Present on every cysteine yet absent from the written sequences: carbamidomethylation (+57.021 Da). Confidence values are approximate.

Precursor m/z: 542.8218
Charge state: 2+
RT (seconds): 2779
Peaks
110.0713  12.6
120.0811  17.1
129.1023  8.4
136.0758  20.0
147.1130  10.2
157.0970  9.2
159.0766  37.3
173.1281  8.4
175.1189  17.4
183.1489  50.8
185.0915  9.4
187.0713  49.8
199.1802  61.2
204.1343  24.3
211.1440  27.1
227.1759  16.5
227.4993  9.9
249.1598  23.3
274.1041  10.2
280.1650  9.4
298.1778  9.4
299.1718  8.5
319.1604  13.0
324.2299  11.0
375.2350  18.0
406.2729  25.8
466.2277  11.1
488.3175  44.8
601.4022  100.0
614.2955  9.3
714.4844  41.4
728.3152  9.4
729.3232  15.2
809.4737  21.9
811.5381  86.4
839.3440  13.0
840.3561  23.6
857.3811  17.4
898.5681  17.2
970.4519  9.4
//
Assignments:
147.1130	y1
601.4022	y5
714.4844	y6
185.0915	b2
129.1023	y1-H2O
466.2277	b5-H2O
157.0970	a2
Best match: SPADIVKNLK
ID confidence: 0.90
Calculated mass: 1083.6288 Da; Precursor mass error: +0.2 ppm; Bonds covered: 4 of 9

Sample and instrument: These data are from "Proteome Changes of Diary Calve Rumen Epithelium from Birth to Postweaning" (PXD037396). Species: Bos taurus. Conditions of this sample: strain: Holstein; material: rumen epithelium. enzyme=trypsin. Run on Q Exactive HF, fragmented with HCD.